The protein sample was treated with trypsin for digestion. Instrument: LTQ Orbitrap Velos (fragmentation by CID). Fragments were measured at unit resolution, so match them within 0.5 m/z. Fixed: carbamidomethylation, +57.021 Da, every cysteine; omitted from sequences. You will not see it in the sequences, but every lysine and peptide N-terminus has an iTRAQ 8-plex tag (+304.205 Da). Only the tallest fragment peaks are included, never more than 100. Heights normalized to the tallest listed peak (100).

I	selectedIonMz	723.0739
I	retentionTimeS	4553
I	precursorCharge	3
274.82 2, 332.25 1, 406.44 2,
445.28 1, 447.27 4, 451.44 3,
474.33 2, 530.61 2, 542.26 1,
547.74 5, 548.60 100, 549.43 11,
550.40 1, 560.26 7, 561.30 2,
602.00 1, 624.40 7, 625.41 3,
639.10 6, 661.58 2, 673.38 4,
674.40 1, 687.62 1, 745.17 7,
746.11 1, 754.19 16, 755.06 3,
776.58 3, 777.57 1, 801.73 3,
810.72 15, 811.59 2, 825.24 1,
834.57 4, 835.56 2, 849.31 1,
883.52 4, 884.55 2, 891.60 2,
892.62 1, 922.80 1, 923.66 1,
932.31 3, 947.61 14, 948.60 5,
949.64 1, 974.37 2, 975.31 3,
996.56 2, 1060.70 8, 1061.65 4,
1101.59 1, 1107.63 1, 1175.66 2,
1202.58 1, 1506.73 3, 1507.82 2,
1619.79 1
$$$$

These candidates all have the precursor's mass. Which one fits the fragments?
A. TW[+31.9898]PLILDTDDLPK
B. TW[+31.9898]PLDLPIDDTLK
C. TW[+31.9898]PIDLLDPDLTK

A, that is, TW[+31.9898]PLILDTDDLPK.

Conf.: 0.90
Labelled peaks: 274.82 = y2++ | 451.44 = y1+ | 548.60 = y2+ | 549.43 = y2+ iso1 | 624.40 = b2+ | 625.41 = b2+ iso1 | 639.10 = b8++ | 661.58 = y3+ | 745.17 = b10-H2O++ | 754.19 = b10++ | 776.58 = y4+ | 777.57 = y4+ iso1 | 801.73 = b11-H2O++ | 810.72 = b11++ | 834.57 = b4+ | 835.56 = b4+ iso1 | 891.60 = y5+ | 892.62 = y5+ iso1 | 947.61 = b5+ | 948.60 = b5+ iso1 | 1060.70 = b6+ | 1061.65 = b6+ iso1 | 1107.63 = y7+ | 1506.73 = b10+ | 1507.82 = b10+ iso1